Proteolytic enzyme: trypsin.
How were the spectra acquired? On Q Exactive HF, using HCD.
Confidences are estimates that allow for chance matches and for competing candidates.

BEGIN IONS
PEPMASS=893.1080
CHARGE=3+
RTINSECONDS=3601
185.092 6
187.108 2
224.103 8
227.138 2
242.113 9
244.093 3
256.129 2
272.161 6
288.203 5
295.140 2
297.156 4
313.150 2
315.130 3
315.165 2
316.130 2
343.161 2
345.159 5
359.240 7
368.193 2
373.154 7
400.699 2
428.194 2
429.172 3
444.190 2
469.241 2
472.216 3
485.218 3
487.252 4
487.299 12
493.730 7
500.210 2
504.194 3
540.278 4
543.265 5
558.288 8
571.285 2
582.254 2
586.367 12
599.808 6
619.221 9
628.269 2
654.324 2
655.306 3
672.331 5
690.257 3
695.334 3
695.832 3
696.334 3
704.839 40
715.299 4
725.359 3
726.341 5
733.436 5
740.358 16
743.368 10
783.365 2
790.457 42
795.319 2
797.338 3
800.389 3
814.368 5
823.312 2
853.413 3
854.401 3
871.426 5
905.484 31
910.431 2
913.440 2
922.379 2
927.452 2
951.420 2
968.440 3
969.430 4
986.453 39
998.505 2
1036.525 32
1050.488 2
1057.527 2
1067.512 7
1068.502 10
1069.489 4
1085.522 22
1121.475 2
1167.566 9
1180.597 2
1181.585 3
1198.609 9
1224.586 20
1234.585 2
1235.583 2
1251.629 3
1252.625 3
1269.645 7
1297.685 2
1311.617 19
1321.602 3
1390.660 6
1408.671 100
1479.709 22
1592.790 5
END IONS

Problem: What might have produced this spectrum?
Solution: TAVSQANAGADVIAPSGMMDGFVQAIR [99%]

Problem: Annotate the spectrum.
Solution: 185.09 [internal PS] | 187.11 [internal VS] | 224.10 [internal PSG-18] | 242.11 [internal PSG] | 244.09 [internal GAD] | 256.13 [internal APS] | 272.16 [b3] | 288.20 [y2] | 297.16 [internal VSQ-18] | 313.15 [internal APSG] | 315.13 [internal AGAD] | 315.17 [internal VSQ] | 343.16 [internal GADV] | 359.24 [y3] | 373.15 [internal PSGM] | 469.24 [b5-18] | 487.25 [b5] | 487.30 [y4] | 504.19 [internal PSGMM] | 540.28 [b6-18] | 558.29 [b6] | 586.37 [y5] | 619.22 [internal PSGMMD] | 654.32 [b7-18] | 655.31 [b7-17] | 672.33 [b7] | 695.83 [y13-18(2+)] | 696.33 [y13-18(2+) iso1] | 704.84 [y13(2+)] | 725.36 [b8-18] | 726.34 [b8-17] | 733.44 [y6] | 740.36 [y14(2+)] | 743.37 [b8] | 783.37 [b9-17] | 790.46 [y7] | 800.39 [b9] | 853.41 [b10-18] | 854.40 [b10-17] | 871.43 [b10] | 905.48 [y8] | 968.44 [b11-18] | 969.43 [b11-17] | 986.45 [b11] | 1036.53 [y9] | 1057.53 [a12] | 1067.51 [b12-18] | 1068.50 [b12-17] | 1085.52 [b12] | 1167.57 [y10] | 1180.60 [b13-18] | 1181.59 [b13-17] | 1198.61 [b13] | 1224.59 [y11] | 1251.63 [b14-18] | 1252.63 [b14-17] | 1269.65 [b14] | 1311.62 [y12] | 1390.66 [y13-18] | 1408.67 [y13] | 1479.71 [y14] | 1592.79 [y15]

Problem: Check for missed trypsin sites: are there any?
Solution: No site was missed.

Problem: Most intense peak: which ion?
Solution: The ion y13 gives the peak at m/z 1408.671; it corresponds to the last 13 residues (PSGMMDGFVQAIR), charge 1+.

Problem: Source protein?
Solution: Delta-aminolevulinic acid dehydratase (hemB, P77969), residues 153 to 179.

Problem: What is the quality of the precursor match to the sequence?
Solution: With a calculated m/z of 893.1073, the error comes to +0.8 ppm.